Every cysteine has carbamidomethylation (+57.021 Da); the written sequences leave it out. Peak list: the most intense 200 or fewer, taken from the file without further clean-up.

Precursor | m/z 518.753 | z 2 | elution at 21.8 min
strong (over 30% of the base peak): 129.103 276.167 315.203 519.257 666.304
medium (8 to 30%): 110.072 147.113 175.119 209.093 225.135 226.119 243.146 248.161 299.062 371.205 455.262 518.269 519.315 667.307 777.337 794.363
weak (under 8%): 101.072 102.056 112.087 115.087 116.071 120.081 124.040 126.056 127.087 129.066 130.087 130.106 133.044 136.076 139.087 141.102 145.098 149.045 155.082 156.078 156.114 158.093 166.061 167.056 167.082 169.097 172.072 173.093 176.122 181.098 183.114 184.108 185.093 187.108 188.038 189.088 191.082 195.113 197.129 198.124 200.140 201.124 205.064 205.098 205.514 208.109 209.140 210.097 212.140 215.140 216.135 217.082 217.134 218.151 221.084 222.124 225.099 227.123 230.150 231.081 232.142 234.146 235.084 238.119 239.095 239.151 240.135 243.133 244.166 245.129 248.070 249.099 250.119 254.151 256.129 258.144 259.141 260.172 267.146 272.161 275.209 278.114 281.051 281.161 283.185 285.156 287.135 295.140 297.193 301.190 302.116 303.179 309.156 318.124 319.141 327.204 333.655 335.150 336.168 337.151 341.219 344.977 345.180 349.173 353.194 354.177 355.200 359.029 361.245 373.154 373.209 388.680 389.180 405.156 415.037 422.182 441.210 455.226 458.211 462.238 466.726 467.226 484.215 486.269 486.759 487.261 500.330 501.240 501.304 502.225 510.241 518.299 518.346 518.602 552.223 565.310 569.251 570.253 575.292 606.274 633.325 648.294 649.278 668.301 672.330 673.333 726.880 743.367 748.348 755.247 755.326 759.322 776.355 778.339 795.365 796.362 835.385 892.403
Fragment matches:
| m/z | ion |
|---|---|
| 175.119 | y1 |
| 335.150 | y2 |
| 422.182 | y3 |
| 569.251 | y4 |
| 666.304 | y5 |
| 333.655 | y5^2 |
| 794.363 | y6 |
| 243.146 | b2 |
| 371.205 | b3 |
| 158.093 | y1-NH3 |
| 318.124 | y2-NH3 |
| 405.156 | y3-NH3 |
| 552.223 | y4-NH3 |
| 648.294 | y5-H2O |
| 649.278 | y5-NH3 |
| 776.355 | y6-H2O |
| 777.337 | y6-NH3 |
| 388.680 | y6-H2O^2 |
| 225.135 | b2-H2O |
| 226.119 | b2-NH3 |
| 353.194 | b3-H2O |
| 354.177 | b3-NH3 |
| 510.241 | precursor-NH3^2 |
| 101.072 | Imm-Q |
| 112.087 | Imm-R-NH3 |
| 120.081 | Imm-F |
| 133.044 | Imm-C(cam) |
| 176.122 | y1 iso1 |
| 227.123 | b2-NH3 iso1 |
| 389.180 | y6-H2O^2 iso1 |
| 570.253 | y4 iso1 |
| 667.307 | y5 iso1 |
| 778.339 | y6-NH3 iso1 |
| 795.365 | y6 iso1 |
| 796.362 | y6 iso2 |
Leading candidate: NKQPFSCR
Confidence in the match: secure
Mods: only the fixed ones
Molecular formula: C43H69N15O13S
Calculated monoisotopic mass: 1035.4920 Da
Cleavages seen: 6 of 7
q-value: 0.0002
From protein: Very long chain fatty acid elongase 5 (ELOVL5, Q9NYP7)
Residues: 55-62
Precursor neutral mass: 1035.491 Da
Order not fixed by the main ion series: N1-K2

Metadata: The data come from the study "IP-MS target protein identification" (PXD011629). The sample: material: SDS-PAGE gel band of immunoprecipitate; treatment: immunoprecipitation with monoclonal antibody; extract: antibody pull-down, in-gel digest. Cleaved with trypsin. Fragmentation was carried out by HCD.